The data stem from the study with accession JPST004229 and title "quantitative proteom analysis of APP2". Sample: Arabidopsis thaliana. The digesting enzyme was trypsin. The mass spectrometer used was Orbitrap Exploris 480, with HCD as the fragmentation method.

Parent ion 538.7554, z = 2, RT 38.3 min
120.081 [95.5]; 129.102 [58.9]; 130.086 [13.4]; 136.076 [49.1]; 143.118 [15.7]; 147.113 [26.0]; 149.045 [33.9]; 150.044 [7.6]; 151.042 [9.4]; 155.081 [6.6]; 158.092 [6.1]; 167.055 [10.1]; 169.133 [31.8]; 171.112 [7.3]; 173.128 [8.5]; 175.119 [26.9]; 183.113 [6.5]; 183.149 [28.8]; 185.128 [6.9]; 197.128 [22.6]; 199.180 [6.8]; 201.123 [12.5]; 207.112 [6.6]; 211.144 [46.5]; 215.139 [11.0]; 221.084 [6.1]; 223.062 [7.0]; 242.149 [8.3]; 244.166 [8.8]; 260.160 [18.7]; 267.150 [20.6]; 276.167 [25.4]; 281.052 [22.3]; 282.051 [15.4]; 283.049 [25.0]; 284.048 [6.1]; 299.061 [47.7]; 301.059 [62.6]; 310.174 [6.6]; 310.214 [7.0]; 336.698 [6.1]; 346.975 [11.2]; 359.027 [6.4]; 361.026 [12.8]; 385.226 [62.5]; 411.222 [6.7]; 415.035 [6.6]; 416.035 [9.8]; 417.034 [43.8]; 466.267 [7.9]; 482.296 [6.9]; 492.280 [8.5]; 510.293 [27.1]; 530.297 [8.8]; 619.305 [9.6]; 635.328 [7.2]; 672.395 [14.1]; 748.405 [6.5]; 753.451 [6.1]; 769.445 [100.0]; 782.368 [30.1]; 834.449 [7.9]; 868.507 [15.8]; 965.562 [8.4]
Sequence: FFYEVDTR - 0.98
Modified residues: none; Molecular formula: C51H69N11O15; Error: -1.1 ppm; Explained intensity: 21%; Backbone bonds with an ion: 4 of 7; Precursor neutral mass: 1075.496 Da
What each peak is:
120.081 [95.5] imm. F; 129.102 [58.9] ?; 130.086 [13.4] ?; 136.076 [49.1] imm. Y; 143.118 [15.7] ?; 147.113 [26.0] ?; 149.045 [33.9] ?; 150.044 [7.6] ?; 151.042 [9.4] ?; 155.081 [6.6] ?; 158.092 [6.1] y1-NH3; 167.055 [10.1] ?; 169.133 [31.8] ?; 171.112 [7.3] ?; 173.128 [8.5] ?; 175.119 [26.9] y1; 183.113 [6.5] ?; 183.149 [28.8] ?; 185.128 [6.9] ?; 197.128 [22.6] ?; 199.180 [6.8] ?; 201.123 [12.5] ?; 207.112 [6.6] ?; 211.144 [46.5] ?; 215.139 [11.0] ?; 221.084 [6.1] ?; 223.062 [7.0] ?; 242.149 [8.3] ?; 244.166 [8.8] ?; 260.160 [18.7] ?; 267.150 [20.6] a2; 276.167 [25.4] y2; 281.052 [22.3] ?; 282.051 [15.4] ?; 283.049 [25.0] ?; 284.048 [6.1] ?; 299.061 [47.7] ?; 301.059 [62.6] ?; 310.174 [6.6] ?; 310.214 [7.0] ?; 336.698 [6.1] ?; 346.975 [11.2] ?; 359.027 [6.4] ?; 361.026 [12.8] ?; 385.226 [62.5] ?; 411.222 [6.7] ?; 415.035 [6.6] ?; 416.035 [9.8] ?; 417.034 [43.8] ?; 466.267 [7.9] ?; 482.296 [6.9] ?; 492.280 [8.5] ?; 510.293 [27.1] ?; 530.297 [8.8] ?; 619.305 [9.6] y5; 635.328 [7.2] ?; 672.395 [14.1] ?; 748.405 [6.5] ?; 753.451 [6.1] ?; 769.445 [100.0] ?; 782.368 [30.1] y6; 834.449 [7.9] ?; 868.507 [15.8] ?; 965.562 [8.4] ?